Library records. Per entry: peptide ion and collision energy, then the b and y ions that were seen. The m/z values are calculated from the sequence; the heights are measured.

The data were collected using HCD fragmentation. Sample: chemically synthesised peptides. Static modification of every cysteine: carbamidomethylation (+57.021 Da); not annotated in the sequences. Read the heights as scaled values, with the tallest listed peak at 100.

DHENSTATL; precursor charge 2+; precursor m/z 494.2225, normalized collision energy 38
132.10 → 100 (y1); 233.15 → 82 (y2); 253.09 → 54 (b2); 382.14 → 54 (b3); 496.18 → 51 (b4); 583.21 → 17 (b5); 684.26 → 16 (b6); 755.30 → 13 (b7)

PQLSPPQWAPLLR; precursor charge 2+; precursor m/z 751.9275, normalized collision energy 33
175.12 → 6 (y1); 226.12 → 75 (b2); 288.20 → 1 (y2); 339.20 → 25 (b3); 426.23 → 21 (b4); 490.79 → 9 (y8 2+); 498.34 → 14 (y4); 523.29 → 4 (b5)
539.31 → 64 (y9 2+); 569.38 → 9 (y5); 582.83 → 1 (y10 2+); 755.46 → 9 (y6); 883.51 → 4 (y7); 934.48 → 1 (b8); 980.57 → 23 (y8); 1005.52 → 2 (b9)
1077.62 → 100 (y9); 1164.65 → 43 (y10); 1277.74 → 34 (y11); 1405.80 → 2 (y12)

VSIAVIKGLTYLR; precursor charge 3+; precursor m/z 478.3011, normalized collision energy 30
175.12 → 10 (y1); 187.11 → 27 (b2); 288.20 → 2 (y2); 300.19 → 2 (b3); 371.23 → 23 (b4); 425.76 → 42 (y7 2+); 451.27 → 8 (y3); 482.30 → 26 (y8 2+)
531.84 → 28 (y9 2+); 552.31 → 16 (y4); 567.36 → 87 (y10 2+); 623.90 → 47 (y11 2+); 665.40 → 9 (y5); 667.41 → 84 (y12 2+); 722.42 → 100 (y6); 850.51 → 61 (y7)
963.60 → 35 (y8); 1062.67 → 8 (y9); 1133.70 → 6 (y10)

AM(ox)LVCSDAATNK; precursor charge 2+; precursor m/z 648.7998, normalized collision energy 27
147.11 → 3 (y1); 219.08 → 100 (b2); 261.16 → 8 (y2); 332.16 → 80 (b3); 362.20 → 13 (y3); 431.23 → 29 (b4); 433.24 → 8 (y4); 433.69 → 3 (y8 2+)
483.22 → 2 (y9 2+); 504.28 → 9 (y5); 539.76 → 6 (y10 2+); 591.26 → 4 (b5); 613.28 → 9 (y11 2+); 619.30 → 7 (y6); 706.34 → 22 (y7); 793.32 → 1 (b7)
864.36 → 2 (b8); 866.37 → 95 (y8); 935.40 → 2 (b9); 965.44 → 47 (y9); 1078.52 → 54 (y10)

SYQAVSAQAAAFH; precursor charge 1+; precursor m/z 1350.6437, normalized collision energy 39
156.08 → 100 (y1); 251.10 → 28 (b2); 303.15 → 41 (y2); 374.18 → 15 (y3); 379.16 → 69 (b3); 445.22 → 13 (y4); 450.20 → 66 (b4); 516.26 → 7 (y5)
549.27 → 9 (b5); 636.30 → 3 (b6); 644.32 → 2 (y6); 707.34 → 2 (b7); 715.35 → 2 (y7); 802.38 → 2 (y8); 906.43 → 1 (b9)

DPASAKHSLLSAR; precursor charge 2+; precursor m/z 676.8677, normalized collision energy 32
175.12 → 8 (y1); 213.09 → 6 (b2); 284.12 → 5 (b3); 333.19 → 2 (y3); 371.16 → 5 (b4); 392.23 → 5 (y7 2+); 442.19 → 3 (b5); 446.27 → 2 (y4)
456.27 → 2 (y8 2+); 535.31 → 10 (y10 2+); 559.36 → 2 (y5); 570.83 → 5 (y11 2+); 619.35 → 100 (y12 2+); 646.39 → 13 (y6); 783.45 → 36 (y7); 911.54 → 10 (y8)
982.58 → 8 (y9); 1069.61 → 10 (y10); 1140.65 → 4 (y11)

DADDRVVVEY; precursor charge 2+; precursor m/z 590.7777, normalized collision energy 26
182.08 → 60 (y1); 187.07 → 6 (b2); 302.10 → 2 (b3); 311.12 → 17 (y2); 336.65 → 2 (b6 2+); 386.19 → 10 (b7 2+); 410.19 → 9 (y3); 435.72 → 8 (b8 2+)
500.24 → 6 (b9 2+); 573.23 → 4 (b5); 672.29 → 14 (b6); 771.36 → 66 (b7); 870.43 → 100 (b8); 879.46 → 2 (y7); 994.48 → 9 (y8); 999.47 → 76 (b9)

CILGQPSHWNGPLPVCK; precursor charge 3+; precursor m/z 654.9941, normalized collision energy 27
147.11 → 7 (y1); 274.12 → 43 (b2); 307.14 → 11 (y2); 387.21 → 9 (b3); 444.23 → 3 (b4); 503.26 → 20 (y4); 572.29 → 2 (b5); 604.31 → 7 (y10 2+)
696.35 → 44 (y12 2+); 713.40 → 3 (y6); 730.86 → 2 (b13 2+); 760.38 → 4 (y13 2+); 770.42 → 7 (y7); 788.89 → 50 (y14 2+); 845.43 → 100 (y15 2+); 884.47 → 9 (y8)
893.43 → 2 (b8); 901.97 → 3 (y16 2+); 1070.55 → 4 (y9); 1391.69 → 4 (y12)

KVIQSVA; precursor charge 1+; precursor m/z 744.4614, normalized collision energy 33
228.17 → 24 (b2); 341.25 → 81 (b3); 404.21 → 45 (y4); 469.31 → 38 (b4); 517.30 → 26 (y5); 556.35 → 56 (b5); 655.41 → 100 (b6)

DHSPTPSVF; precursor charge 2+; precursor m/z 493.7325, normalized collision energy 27
166.09 → 100 (y1); 253.09 → 6 (b2); 265.15 → 16 (y2); 318.14 → 3 (b6 2+); 340.13 → 16 (b3); 361.66 → 7 (b7 2+); 411.19 → 6 (b8 2+); 437.18 → 1 (b4)
449.24 → 15 (y4); 538.23 → 37 (b5); 722.31 → 49 (b7); 734.37 → 1 (y7); 821.38 → 47 (b8)

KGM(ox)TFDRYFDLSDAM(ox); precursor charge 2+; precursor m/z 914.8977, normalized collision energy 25
166.05 → 78 (y1); 237.09 → 44 (y2); 352.12 → 22 (y3); 439.15 → 22 (y4); 552.23 → 33 (y5); 639.28 → 22 (b10 2+); 667.26 → 11 (y6); 695.83 → 22 (b11 2+)
739.34 → 11 (b12 2+); 796.86 → 100 (b13 2+); 832.37 → 78 (b14 2+); 1133.49 → 11 (y9); 1162.54 → 11 (b9); 1277.56 → 22 (b10)

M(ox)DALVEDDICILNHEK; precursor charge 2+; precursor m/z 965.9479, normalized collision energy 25
147.11 → 2 (y1); 263.07 → 39 (b2); 276.16 → 7 (y2); 334.11 → 95 (b3); 413.21 → 13 (y3); 447.19 → 71 (b4); 527.26 → 30 (y4); 546.26 → 47 (b5)
640.34 → 29 (y5); 675.30 → 12 (b6); 693.32 → 3 (y11 2+); 742.86 → 9 (y12 2+); 753.43 → 11 (y6); 790.33 → 9 (b7); 799.40 → 12 (y13 2+); 828.37 → 2 (b14 2+)
834.92 → 43 (y14 2+); 892.43 → 2 (y15 2+); 892.90 → 5 (b15 2+); 905.36 → 14 (b8); 913.46 → 36 (y7); 1018.44 → 11 (b9); 1026.54 → 24 (y8); 1141.57 → 24 (y9)
1178.47 → 5 (b10); 1256.59 → 39 (y10); 1291.55 → 6 (b11); 1385.64 → 100 (y11); 1404.64 → 3 (b12); 1484.70 → 80 (y12); 1597.79 → 22 (y13); 1655.74 → 4 (b14)
1668.83 → 3 (y14)

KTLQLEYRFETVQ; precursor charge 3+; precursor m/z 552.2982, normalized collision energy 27
147.08 → 100 (y1); 230.15 → 2 (b2); 246.14 → 6 (y2); 471.29 → 2 (b4); 516.80 → 2 (b8 2+); 584.38 → 2 (b5); 590.33 → 2 (b9 2+); 654.85 → 18 (b10 2+)
705.37 → 81 (b11 2+); 713.42 → 2 (b6); 754.91 → 75 (b12 2+)